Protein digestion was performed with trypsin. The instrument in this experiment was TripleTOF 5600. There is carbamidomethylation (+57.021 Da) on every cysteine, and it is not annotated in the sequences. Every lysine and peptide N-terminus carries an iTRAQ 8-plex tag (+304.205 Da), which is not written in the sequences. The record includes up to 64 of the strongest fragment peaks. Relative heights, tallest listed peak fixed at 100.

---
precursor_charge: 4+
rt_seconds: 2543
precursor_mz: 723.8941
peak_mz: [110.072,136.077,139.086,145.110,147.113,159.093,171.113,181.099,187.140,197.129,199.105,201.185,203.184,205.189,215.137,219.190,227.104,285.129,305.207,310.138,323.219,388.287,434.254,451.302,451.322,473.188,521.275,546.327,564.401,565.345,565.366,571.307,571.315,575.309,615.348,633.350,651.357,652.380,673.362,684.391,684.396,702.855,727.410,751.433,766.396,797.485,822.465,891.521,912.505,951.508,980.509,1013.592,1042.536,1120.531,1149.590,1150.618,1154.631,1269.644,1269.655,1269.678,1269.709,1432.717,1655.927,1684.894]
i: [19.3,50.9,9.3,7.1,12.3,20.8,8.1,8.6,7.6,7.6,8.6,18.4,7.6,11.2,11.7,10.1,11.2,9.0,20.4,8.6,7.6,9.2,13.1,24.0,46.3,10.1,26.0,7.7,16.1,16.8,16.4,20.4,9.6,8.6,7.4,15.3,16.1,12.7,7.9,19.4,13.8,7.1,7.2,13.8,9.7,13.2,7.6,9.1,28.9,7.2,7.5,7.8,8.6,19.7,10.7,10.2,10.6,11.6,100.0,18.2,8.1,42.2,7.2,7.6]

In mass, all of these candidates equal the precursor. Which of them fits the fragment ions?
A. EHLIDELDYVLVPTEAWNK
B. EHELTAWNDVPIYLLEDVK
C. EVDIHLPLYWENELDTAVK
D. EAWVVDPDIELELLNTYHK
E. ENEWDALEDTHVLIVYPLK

A
Series b and y, matched ions: 16 for A, 3 for B, 2 for C, 3 for D and 3 for E.

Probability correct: 99%
Explained peaks:
451.322 → y1
565.366 → y2
751.433 → y3
822.465 → y4
951.508 → y5
575.309 → y7++
434.254 → b1
571.315 → b2
684.396 → b3
797.485 → b4
912.505 → b5
521.275 → b6++
1154.631 → b7
1269.655 → b8
1432.717 → b9
766.396 → b10++
171.113 → internal PT-CO
197.129 → internal VP
199.105 → internal PT
473.188 → internal DELD
110.072 → imm(H)
136.077 → imm(Y)
159.093 → imm(W)